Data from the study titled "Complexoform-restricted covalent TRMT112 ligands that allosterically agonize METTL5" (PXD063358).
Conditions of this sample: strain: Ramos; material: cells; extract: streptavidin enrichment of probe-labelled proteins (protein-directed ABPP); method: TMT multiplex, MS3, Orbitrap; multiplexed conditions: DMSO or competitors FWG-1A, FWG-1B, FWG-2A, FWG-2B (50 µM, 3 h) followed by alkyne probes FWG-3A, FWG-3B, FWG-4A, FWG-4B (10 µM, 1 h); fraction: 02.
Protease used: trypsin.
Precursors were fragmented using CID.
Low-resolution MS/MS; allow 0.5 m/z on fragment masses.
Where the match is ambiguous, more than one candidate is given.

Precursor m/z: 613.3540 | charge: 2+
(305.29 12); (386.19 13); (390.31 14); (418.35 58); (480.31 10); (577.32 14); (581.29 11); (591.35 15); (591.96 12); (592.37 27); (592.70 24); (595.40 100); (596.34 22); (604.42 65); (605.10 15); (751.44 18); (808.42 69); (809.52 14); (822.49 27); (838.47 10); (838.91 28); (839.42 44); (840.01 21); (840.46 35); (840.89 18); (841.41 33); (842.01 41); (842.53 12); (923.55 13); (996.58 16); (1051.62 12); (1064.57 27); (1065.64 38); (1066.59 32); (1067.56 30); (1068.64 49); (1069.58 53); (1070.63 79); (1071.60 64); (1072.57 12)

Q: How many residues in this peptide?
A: The peptide has 7 residues.

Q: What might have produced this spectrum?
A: (+304.21)-IWFATQR (confident, 98%)

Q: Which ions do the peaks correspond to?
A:
808.42,y6
418.35,b1
822.49,b4
751.44,b3
390.31,a1
809.52,y6 iso1
923.55,b5
386.19,y3-H2O
1051.62,b6

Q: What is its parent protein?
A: Zinc fingers and homeoboxes protein 2 (ZHX2, Q9Y6X8), residues 308 to 314.

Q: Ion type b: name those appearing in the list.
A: b1, b3, b4, b5 and b6.